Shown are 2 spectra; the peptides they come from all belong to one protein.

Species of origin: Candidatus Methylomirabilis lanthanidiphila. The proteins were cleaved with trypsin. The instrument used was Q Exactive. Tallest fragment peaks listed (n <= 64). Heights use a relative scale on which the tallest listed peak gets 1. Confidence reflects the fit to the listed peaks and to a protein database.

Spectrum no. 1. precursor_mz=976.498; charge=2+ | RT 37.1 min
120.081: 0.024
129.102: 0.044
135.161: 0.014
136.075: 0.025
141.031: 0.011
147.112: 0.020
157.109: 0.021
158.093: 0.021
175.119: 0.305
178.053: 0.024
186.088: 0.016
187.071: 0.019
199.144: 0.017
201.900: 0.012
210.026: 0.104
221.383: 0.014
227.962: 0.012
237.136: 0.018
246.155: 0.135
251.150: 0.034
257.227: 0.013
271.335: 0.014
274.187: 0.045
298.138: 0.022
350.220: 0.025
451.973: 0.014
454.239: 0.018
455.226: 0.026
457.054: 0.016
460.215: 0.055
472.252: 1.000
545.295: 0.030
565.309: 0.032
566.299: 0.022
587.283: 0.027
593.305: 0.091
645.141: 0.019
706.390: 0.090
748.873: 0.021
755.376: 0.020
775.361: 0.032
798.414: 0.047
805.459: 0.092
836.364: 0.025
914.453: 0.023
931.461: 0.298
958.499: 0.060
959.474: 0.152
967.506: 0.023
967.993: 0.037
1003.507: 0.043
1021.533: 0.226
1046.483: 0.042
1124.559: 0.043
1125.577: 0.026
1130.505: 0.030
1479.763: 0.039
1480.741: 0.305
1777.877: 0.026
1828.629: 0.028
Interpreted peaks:
| m/z | ion |
|---|---|
| 157.109 | y1-H2O+ |
| 158.093 | y1-NH3+ |
| 175.119 | y1+ |
| 237.136 | internal-VH |
| 251.150 | internal-HL |
| 298.138 | internal-PAE |
| 350.220 | internal-VHL |
| 454.239 | y4-H2O+ |
| 455.226 | y4-NH3+ |
| 460.215 | internal-N(+0.98)STR |
| 472.252 | y4+ |
| 565.309 | a6+ |
| 587.283 | y5+ |
| 593.305 | b6+ |
| 706.390 | b7+ |
| 748.873 | y13++ |
| 798.414 | y14++ |
| 805.459 | b8+ |
| 931.461 | y8+ |
| 1021.533 | b10+ |
| 1046.483 | y9+ |
| 1130.505 | y10-NH3+ |
| 1480.741 | b14+ |
| 1777.877 | b17+ |
Peptide matches:
1. GALDVHLVTN(+0.98)STRDPAER [0.99]

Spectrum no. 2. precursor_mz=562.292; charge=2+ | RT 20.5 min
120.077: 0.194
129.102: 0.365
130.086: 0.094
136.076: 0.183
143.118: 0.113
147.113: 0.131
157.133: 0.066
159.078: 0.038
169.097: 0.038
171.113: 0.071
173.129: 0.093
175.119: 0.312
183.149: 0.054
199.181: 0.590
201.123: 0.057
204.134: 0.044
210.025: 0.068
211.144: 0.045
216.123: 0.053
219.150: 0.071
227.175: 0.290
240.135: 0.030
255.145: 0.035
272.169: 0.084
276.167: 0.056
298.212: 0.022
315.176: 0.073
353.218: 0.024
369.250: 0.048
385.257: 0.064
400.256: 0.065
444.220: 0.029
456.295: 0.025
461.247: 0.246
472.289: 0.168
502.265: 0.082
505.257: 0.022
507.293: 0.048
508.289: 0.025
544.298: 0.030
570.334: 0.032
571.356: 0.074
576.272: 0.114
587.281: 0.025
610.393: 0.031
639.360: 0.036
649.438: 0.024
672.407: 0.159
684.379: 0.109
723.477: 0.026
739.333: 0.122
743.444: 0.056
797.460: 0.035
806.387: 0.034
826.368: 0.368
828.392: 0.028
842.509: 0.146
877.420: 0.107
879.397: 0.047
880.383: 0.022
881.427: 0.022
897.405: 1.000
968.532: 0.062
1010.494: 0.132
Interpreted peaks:
| m/z | ion |
|---|---|
| 136.076 | imm Y |
| 175.119 | y1+ |
| 199.181 | a2+ |
| 227.175 | b2+ |
| 276.167 | y2+ |
| 298.212 | b3+ |
| 444.220 | y4-NH3+ |
| 461.247 | y4+ |
| 576.272 | y5+ |
| 739.333 | y6+ |
| 826.368 | y7+ |
| 879.397 | y8-H2O+ |
| 880.383 | y8-NH3+ |
| 897.405 | y8+ |
| 1010.494 | y9+ |
Peptide matches:
1. LLASYDNATR [0.99]

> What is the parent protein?
Uncharacterized protein (MELA_02082, A0A564ZLG0).

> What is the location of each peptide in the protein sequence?
LLASYDNATR (156-165), GALDVHLVTNSTRDPAER (180-197).

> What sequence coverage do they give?
Coverage: 28 of 534 residues, 5%.